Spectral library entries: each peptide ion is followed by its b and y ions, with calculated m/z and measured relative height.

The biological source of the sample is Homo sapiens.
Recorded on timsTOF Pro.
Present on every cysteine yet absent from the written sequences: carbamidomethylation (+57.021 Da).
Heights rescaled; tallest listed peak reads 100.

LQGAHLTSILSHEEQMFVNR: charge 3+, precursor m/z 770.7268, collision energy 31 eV
370.208 40 b4
535.299 96 y4
629.849 100 b12++
721.399 35 b7
845.914 67 y14++
1011.509 62 b18++
1035.015 91 y18++
1052.483 16 y8
1099.045 55 y19++

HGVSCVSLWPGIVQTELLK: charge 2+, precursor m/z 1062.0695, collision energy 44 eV
727.319 100 b7
1026.483 63 b9
1123.535 77 b10
1283.736 46 y11
1293.641 85 b12
1483.852 62 y13

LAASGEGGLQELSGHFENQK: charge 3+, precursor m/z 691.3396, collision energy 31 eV
256.166 20 b3
343.198 38 b4
389.214 37 y3
400.219 8 b5
430.206 28 y7++
518.257 7 y4
529.262 61 b6
530.265 39 y9++
586.283 30 b7
594.786 90 y10++
643.305 28 b8
658.815 71 y11++
665.325 38 y5
715.357 49 y12++
743.868 30 y13++
772.379 65 y14++
802.384 20 y6
836.900 47 y15++
859.406 8 y7
865.411 61 y16++
908.927 43 y17++
944.445 100 y18++
946.438 63 y8
979.964 85 y19++
1013.490 16 b11
1059.522 49 y9
1188.564 9 y10
1270.627 16 b14
1316.623 8 y11